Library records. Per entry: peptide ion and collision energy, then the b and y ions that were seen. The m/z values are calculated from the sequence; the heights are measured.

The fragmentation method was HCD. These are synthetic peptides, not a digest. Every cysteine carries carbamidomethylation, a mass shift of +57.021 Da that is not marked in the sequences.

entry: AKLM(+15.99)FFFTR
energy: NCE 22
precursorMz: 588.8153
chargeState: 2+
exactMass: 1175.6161
mz: [175.1190, 200.1394, 276.1666, 313.2234, 423.2350, 460.2588, 489.2493, 553.2968, 570.3035, 607.3272, 717.3719, 754.3956, 864.4073, 901.4641, 977.4913, 1002.5117]
int: [128, 633, 70, 134, 129, 90, 157, 276, 190, 88, 288, 79, 355, 40, 1000, 36]
annotation: ["y(1)", "b(2)", "y(2)", "b(3)", "y(3)", "b(4)", "y(7)++", "y(8)++", "y(4)", "b(5)", "y(5)", "b(6)", "y(6)", "b(7)", "y(7)", "b(8)"]

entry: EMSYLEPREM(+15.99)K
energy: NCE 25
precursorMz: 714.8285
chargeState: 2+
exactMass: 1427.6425
mz: [147.1128, 261.0904, 294.1482, 338.6760, 348.1224, 403.1973, 423.1908, 459.7393, 511.1857, 541.2710, 579.2919, 584.7870, 624.2698, 641.7758, 650.3073, 676.3447, 753.3124, 805.3873, 918.4713, 1006.4662, 1081.5347, 1135.5088, 1168.5667, 1282.5442]
int: [36, 160, 90, 7, 135, 12, 9, 48, 73, 143, 13, 478, 95, 11, 158, 1000, 90, 526, 383, 21, 140, 83, 319, 32]
annotation: ["y(1)", "b(2)", "y(2)", "y(5)++", "b(3)", "y(6)++", "y(3)", "y(7)++", "b(4)", "y(8)++", "y(4)", "y(9)++", "b(5)", "b(10)++", "y(10)++", "y(5)", "b(6)", "y(6)", "y(7)", "b(8)", "y(8)", "b(9)", "y(9)", "b(10)"]

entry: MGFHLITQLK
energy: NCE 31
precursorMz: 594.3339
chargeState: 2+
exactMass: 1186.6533
mz: [147.1128, 189.0692, 260.1969, 336.1376, 388.2554, 400.7098, 426.7687, 464.7391, 473.1966, 489.3031, 500.3029, 521.2811, 528.8137, 586.2806, 602.3872, 699.3647, 715.4713, 800.4124, 852.5302, 928.4709, 999.5986, 1041.5551, 1056.6200]
int: [356, 101, 301, 62, 73, 23, 1000, 61, 360, 389, 270, 7, 446, 469, 591, 304, 749, 138, 333, 314, 37, 147, 129]
annotation: ["y(1)", "b(2)", "y(2)", "b(3)", "y(3)", "b(7)++", "y(7)++", "b(8)++", "b(4)", "y(4)", "y(8)++", "b(9)++", "y(9)++", "b(5)", "y(5)", "b(6)", "y(6)", "b(7)", "y(7)", "b(8)", "y(8)", "b(9)", "y(9)"]

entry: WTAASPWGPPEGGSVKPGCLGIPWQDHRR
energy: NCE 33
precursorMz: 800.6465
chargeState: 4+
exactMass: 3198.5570
mz: [175.1190, 234.6431, 288.1343, 359.1714, 430.2085, 468.2790, 497.7519, 517.2405, 582.8047, 583.3059, 711.3645, 719.3621, 749.3798, 781.7307, 796.3992, 800.7379, 860.4467, 862.7643, 895.1152, 924.1259, 982.0076, 994.4966, 1010.5183, 1075.0397, 1123.5660, 1172.0924, 1200.6031, 1293.6428]
int: [520, 315, 360, 228, 176, 605, 151, 94, 111, 90, 115, 73, 378, 1000, 805, 812, 227, 120, 417, 139, 97, 148, 282, 108, 771, 367, 529, 120]
annotation: ["y(1)", "y(3)++", "b(2)", "b(3)", "b(4)", "y(3)", "y(7)++", "b(5)", "y(9)++", "y(4)", "y(5)", "y(11)++", "y(20)+++", "y(21)+++", "y(13)++", "y(22)+++", "y(14)++", "y(23)+++", "y(24)+++", "y(25)+++", "y(17)++", "y(7)", "y(18)++", "y(19)++", "y(20)++", "y(21)++", "y(22)++", "y(23)++"]

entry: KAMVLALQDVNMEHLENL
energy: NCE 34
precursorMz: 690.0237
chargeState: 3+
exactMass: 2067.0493
mz: [132.1019, 200.1394, 246.1448, 307.6884, 313.1689, 331.1798, 364.2304, 430.2483, 485.7731, 488.2715, 543.3323, 614.3694, 625.3304, 727.4535, 790.8998, 847.4418, 855.5121, 885.4135, 911.9631, 968.9846, 970.5390, 999.4564, 1069.6074, 1098.5248, 1183.6504, 1213.5518]
int: [605, 165, 269, 50, 39, 134, 43, 307, 52, 20, 413, 1000, 101, 467, 171, 56, 89, 46, 85, 50, 405, 166, 48, 27, 31, 41]
annotation: ["y(1)", "b(2)", "y(2)", "b(6)++", "y(5)++", "b(3)", "b(7)++", "b(4)", "b(9)++", "y(4)", "b(5)", "b(6)", "y(5)", "b(7)", "b(14)++", "b(15)++", "b(8)", "y(7)", "b(16)++", "b(17)++", "b(9)", "y(8)", "b(10)", "y(9)", "b(11)", "y(10)"]

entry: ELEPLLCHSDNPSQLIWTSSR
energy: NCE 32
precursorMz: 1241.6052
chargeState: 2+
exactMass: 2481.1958
mz: [175.1190, 243.1339, 262.1510, 349.1830, 372.1765, 450.2307, 469.2293, 582.3134, 636.3100, 695.3974, 749.3940, 814.3948, 855.4280, 862.4781, 894.4101, 950.9521, 990.5367, 992.4870, 1007.4942, 1056.0205, 1077.5687, 1079.5190, 1120.5419, 1174.6215, 1177.0839, 1194.5459, 1288.6644, 1308.5889, 1403.6914, 1490.7234, 1620.7323, 1627.7823, 1733.8163, 1787.8130, 1846.9004, 1900.8970]
int: [106, 78, 42, 138, 59, 248, 19, 84, 523, 87, 204, 118, 83, 123, 120, 137, 56, 111, 32, 1000, 57, 44, 104, 403, 46, 60, 307, 101, 156, 391, 29, 263, 38, 232, 68, 41]
annotation: ["y(1)", "b(2)", "y(2)", "y(3)", "b(3)", "y(4)", "b(4)", "b(5)", "y(5)", "b(6)", "y(6)", "y(14)++", "b(7)", "y(7)", "y(15)++", "y(16)++", "y(8)", "b(8)", "y(17)++", "y(18)++", "y(9)", "b(9)", "y(19)++", "y(10)", "y(20)++", "b(10)", "y(11)", "b(11)", "y(12)", "y(13)", "b(14)", "y(14)", "b(15)", "y(15)", "b(16)", "y(16)"]

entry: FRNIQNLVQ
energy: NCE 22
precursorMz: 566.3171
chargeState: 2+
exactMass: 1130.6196
mz: [147.0764, 246.1448, 304.1768, 359.2289, 387.2063, 443.7483, 473.2718, 493.2825, 531.3038, 601.3304, 659.3624, 773.4053, 886.4894, 984.5585, 985.5578]
int: [674, 228, 9, 23, 42, 338, 36, 219, 34, 12, 104, 100, 465, 15, 1000]
annotation: ["y(1)", "y(2)", "b(2)", "y(3)", "b(6)++", "b(7)++", "y(4)", "b(8)++", "b(4)", "y(5)", "b(5)", "b(6)", "b(7)", "y(8)", "b(8)"]

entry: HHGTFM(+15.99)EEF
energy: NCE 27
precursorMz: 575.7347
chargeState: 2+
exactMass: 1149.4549
mz: [166.0863, 275.1251, 290.6350, 295.1288, 332.1466, 364.1527, 424.1714, 428.6740, 433.1942, 493.1953, 571.2068, 580.2626, 718.2753, 727.2980, 856.3406, 985.3832, 1013.4033]
int: [528, 263, 40, 64, 63, 595, 52, 1000, 94, 895, 27, 339, 7, 502, 590, 370, 6]
annotation: ["y(1)", "b(2)", "b(5)++", "y(2)", "b(3)", "b(6)++", "y(3)", "b(7)++", "b(4)", "b(8)++", "y(4)", "b(5)", "y(5)", "b(6)", "b(7)", "b(8)", "y(8)"]

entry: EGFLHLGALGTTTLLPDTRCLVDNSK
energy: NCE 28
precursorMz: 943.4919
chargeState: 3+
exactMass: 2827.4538
mz: [147.1128, 234.1448, 334.1397, 348.1878, 463.2147, 546.7770, 584.2827, 652.8168, 697.3668, 709.3588, 825.4254, 866.9485, 917.4724, 945.9831, 1002.5251, 1038.0437, 1066.5544, 1092.5466, 1123.0964, 1191.6260, 1241.1439, 1298.6740, 1304.6263, 1417.7104, 1524.8420]
int: [107, 74, 172, 250, 88, 353, 422, 202, 694, 183, 107, 80, 113, 298, 251, 89, 1000, 88, 552, 273, 101, 108, 615, 123, 113]
annotation: ["y(1)", "y(2)", "b(3)", "y(3)", "y(4)", "y(9)++", "b(5)", "y(11)++", "b(6)", "y(12)++", "b(8)", "y(15)++", "y(16)++", "y(17)++", "y(18)++", "y(19)++", "y(20)++", "y(9)", "y(21)++", "y(22)++", "b(23)++", "b(13)", "y(11)", "y(12)", "b(15)"]

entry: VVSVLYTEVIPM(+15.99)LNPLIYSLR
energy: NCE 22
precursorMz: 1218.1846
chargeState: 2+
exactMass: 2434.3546
mz: [175.1190, 199.1441, 286.1761, 288.2030, 375.2350, 385.2445, 498.3286, 538.2984, 651.3824, 661.3920, 666.8708, 723.4129, 762.4396, 861.5193, 891.4822, 969.5239, 975.5622, 990.5506, 1026.0659, 1088.6462, 1103.6346, 1235.6816, 1332.7344, 1347.7229, 1445.8185, 1460.8069, 1544.8868, 1574.8499, 1673.9294, 1774.9772, 1898.0707, 1938.0405]
int: [19, 4, 8, 8, 39, 19, 46, 107, 19, 39, 7, 5, 20, 79, 109, 7, 50, 185, 3, 10, 143, 12, 1000, 3, 191, 6, 89, 6, 41, 52, 8, 29]
annotation: ["y(1)", "b(2)", "b(3)", "y(2)", "y(3)", "b(4)", "b(5)", "y(4)", "y(5)", "b(6)", "y(11)++", "y(12)++", "b(7)", "y(7)", "b(8)", "y(16)++", "y(8)", "b(9)", "y(17)++", "y(9)", "b(10)", "y(10)", "y(11)", "b(12)", "y(12)", "b(13)", "y(13)", "b(14)", "y(14)", "y(15)", "b(17)", "y(16)"]

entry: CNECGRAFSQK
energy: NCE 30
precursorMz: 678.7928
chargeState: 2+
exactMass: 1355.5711
mz: [147.1128, 275.0808, 362.2034, 404.1234, 580.3090, 953.4622, 995.3822, 1210.4728]
int: [580, 619, 482, 338, 336, 901, 822, 1000]
annotation: ["y(1)", "b(2)", "y(3)", "b(3)", "y(5)", "y(8)", "b(8)", "b(10)"]